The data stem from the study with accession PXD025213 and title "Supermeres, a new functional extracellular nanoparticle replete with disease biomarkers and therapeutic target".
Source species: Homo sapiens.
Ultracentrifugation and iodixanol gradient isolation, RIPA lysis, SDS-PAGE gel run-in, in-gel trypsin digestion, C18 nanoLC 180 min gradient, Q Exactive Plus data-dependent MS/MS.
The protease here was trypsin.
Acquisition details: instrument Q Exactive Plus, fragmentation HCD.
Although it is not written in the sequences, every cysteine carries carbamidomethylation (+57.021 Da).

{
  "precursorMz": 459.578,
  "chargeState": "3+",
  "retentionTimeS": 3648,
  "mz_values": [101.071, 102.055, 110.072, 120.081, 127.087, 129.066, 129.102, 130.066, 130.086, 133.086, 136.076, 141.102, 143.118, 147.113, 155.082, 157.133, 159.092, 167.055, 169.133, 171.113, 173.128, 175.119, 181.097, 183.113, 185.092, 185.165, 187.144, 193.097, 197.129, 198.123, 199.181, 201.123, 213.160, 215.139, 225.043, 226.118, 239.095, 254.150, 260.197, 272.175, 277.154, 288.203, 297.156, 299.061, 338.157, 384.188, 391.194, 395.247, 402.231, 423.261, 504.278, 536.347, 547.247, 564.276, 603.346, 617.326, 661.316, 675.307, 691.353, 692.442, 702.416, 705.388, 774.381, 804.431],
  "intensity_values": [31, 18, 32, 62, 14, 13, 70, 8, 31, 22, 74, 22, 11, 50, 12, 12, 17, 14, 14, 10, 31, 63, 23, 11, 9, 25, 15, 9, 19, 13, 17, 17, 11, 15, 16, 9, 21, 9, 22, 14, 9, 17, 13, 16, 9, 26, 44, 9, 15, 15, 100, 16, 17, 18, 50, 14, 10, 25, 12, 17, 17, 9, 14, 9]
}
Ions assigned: y1+ = 175.119 | y3+ = 391.194 | y4+ = 504.278 | y5+ = 603.346 | y6+ = 702.416 | b2+ = 185.092 | b4+ = 384.188 | b5+ = 547.247 | b6+ = 675.307 | b7+ = 774.381 | int. PAQ = 297.156 | immonium Q = 101.071 | immonium E = 102.055 | immonium Y = 136.076
Best hit: SPAQYQVVLSER
Confidence: confident, 99%
PTMs: none
Chemical formula: C60H97N17O20
Calculated mass: 1375.7096 Da
Explained intensity: 36%
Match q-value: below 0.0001